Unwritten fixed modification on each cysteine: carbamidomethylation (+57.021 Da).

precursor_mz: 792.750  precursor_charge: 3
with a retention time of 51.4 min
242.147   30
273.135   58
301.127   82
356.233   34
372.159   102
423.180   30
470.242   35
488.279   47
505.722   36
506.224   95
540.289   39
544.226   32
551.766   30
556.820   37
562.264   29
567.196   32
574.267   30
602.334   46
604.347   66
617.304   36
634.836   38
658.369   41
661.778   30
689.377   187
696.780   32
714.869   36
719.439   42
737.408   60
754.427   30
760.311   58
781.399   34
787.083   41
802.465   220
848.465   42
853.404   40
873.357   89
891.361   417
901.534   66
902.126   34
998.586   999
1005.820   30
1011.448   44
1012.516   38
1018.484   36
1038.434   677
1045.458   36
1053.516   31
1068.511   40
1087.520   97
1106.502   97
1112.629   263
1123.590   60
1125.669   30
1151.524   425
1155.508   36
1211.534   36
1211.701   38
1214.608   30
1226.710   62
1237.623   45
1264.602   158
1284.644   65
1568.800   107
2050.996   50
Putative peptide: M(+15.99)NHYETVFILNPVLSEVQVK
Confidence: 0.90
Could also be: none close
Molecular formula: C108H170N26O32S | Share of listed intensity explained: 63% | Bond coverage: 8 of 19 | Organism: Flavobacterium johnsoniae
Fragment annotation: int. HY-CO = 273.14, int. HY = 301.13, y10++ = 556.82, y6 = 689.38, y7 = 802.47, b7-H2O = 873.36, b7 = 891.36, y8 = 901.53, y9 = 998.59, b8 = 1038.43, b9-CH4SO = 1087.52, y10 = 1112.63, b9 = 1151.52, b10 = 1264.60

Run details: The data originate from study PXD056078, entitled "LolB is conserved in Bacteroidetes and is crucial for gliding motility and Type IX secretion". Organism of origin: Flavobacterium johnsoniae. Proteins were cut into peptides with trypsin. The experiment used timsTOF Pro as its mass spectrometer.